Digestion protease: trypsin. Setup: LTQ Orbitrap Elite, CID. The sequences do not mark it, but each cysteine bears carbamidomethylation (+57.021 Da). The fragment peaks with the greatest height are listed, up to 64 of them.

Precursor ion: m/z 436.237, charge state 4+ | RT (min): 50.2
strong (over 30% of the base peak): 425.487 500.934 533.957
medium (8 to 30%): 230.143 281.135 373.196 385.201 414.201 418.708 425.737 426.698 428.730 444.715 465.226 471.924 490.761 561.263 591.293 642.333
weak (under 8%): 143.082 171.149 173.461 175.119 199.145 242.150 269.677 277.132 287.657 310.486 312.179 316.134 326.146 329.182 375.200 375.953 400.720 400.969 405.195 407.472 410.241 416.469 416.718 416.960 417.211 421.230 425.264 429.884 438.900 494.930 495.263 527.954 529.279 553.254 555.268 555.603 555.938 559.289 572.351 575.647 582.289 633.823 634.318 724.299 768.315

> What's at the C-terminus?
Arginine, symbol R.

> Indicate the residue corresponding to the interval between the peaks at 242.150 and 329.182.
Taking the difference yields 87.032, in agreement with serine (S), residue mass 87.032.

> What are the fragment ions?
| m/z | ion |
|---|---|
| 175.119 | y1 +R |
| 230.143 | y4 2+ +GAR |
| 287.657 | y5 2+ +D |
| 465.226 | y8 2+ +PEE |
| 310.486 | y8 3+ |
| 438.900 | y11 3+ +TRK |
| 471.924 | y12 3+ +V |
| 500.934 | y13 3+ +S |
| 375.953 | y13 4+ |
| 533.957 | y14 3+ +V |
| 400.720 | y14 4+ |
| 143.082 | b1 +[+43.0058]-V |
| 242.150 | b2 +V |
| 329.182 | b3 +S |
| 642.333 | b11 2+ |
| 410.241 | b4-H2O |
| 633.823 | b11-NH3 2+ |
| 400.969 | y14 4+ isotope |

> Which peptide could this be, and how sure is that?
{"[+43.0058]-VVSVTRKPEEDGARR": 0.85}